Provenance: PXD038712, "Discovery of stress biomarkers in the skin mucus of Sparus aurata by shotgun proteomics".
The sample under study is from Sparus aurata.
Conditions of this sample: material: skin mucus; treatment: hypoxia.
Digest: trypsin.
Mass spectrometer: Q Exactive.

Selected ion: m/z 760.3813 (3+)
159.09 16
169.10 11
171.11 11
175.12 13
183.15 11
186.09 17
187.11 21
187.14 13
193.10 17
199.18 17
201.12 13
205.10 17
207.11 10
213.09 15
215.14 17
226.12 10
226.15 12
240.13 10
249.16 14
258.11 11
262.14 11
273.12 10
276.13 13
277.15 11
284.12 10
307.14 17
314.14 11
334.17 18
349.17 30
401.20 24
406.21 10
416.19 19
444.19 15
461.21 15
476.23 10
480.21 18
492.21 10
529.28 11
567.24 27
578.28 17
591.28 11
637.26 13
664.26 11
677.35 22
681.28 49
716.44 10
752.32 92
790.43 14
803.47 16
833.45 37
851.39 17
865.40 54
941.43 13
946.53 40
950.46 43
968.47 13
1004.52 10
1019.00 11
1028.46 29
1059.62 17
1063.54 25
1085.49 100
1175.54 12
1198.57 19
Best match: VSFQEYLTLIGYLANSMSDK
Probability correct: 0.99
Next best: n/a
Mods: none
Elemental formula: C103H159N23O33S
Monoisotopic mass: 2278.1191 Da
Error: +1.3 ppm
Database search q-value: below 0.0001
Source protein: Protein S100-A16-like (si:ch211-105c13.3, A0A671XBP9)
Location: 63-82
Identified fragments: 169.10 is b2-H2O, 171.11 is int. IG, 186.09 is int. AN, 187.11 is b2, 187.14 is int. LT-CO, 215.14 is int. LT, 249.16 is int. YL-CO, 258.11 is int. QE, 262.14 is y2, 273.12 is int. ANS, 276.13 is int. FQ, 277.15 is int. YL, 284.12 is y5 2+, 334.17 is b3, 349.17 is y3, 480.21 is y4, 492.21 is int. SFQE, 567.24 is y5, 591.28 is b5, 664.26 is y6-NH3, 681.28 is y6, 752.32 is y7, 865.40 is y8, 950.46 is b8-H2O, 968.47 is b8, 1028.46 is y9, 1063.54 is b9-H2O, 1085.49 is y10, 1198.57 is y11